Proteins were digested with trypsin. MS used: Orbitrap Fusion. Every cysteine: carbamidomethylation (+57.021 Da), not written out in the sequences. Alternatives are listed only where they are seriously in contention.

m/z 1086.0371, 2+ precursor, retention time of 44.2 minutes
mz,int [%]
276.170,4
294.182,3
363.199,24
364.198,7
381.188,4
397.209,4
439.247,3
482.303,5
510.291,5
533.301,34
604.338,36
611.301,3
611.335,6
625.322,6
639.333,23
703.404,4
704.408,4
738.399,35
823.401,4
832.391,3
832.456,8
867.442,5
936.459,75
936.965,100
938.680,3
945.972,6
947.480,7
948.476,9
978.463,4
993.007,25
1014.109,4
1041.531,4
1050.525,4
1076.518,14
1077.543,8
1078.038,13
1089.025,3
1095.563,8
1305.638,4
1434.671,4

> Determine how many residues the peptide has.
A total of 20 residues.

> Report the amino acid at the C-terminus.
Arginine (R)

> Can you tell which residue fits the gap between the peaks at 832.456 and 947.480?
Between the peaks lies a gap of 115.024, matching aspartate (D), for which the residue mass is 115.027.

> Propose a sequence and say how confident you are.
GELPLEVEDLEDEVAGLSTR - 99%

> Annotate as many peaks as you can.
- y17++ M+1, 936.965
- y17++, 936.459
- y6, 604.338
- b7, 738.399
- y5, 533.301
- y18++, 993.007
- y3, 363.199
- b6, 639.333
- y10, 1076.518
- parent-NH3++ M+1, 1078.038
- y9 M+1, 948.476
- y8, 832.456
- b10, 1095.563
- parent-NH3++, 1077.543
- y9, 947.480
- a6, 611.335
- b8, 867.442
- b5, 510.291
- y2, 276.170
- b4, 397.209
- y7, 703.404

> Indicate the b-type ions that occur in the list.
b4, b5, b6, b7, b8 and b10.

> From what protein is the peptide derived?
Zn-ribbon protein (NU08_4224, A0A444VSX8, Flavobacterium anhuiense), residues 34 to 53; it is shared, with other genes numbering 1.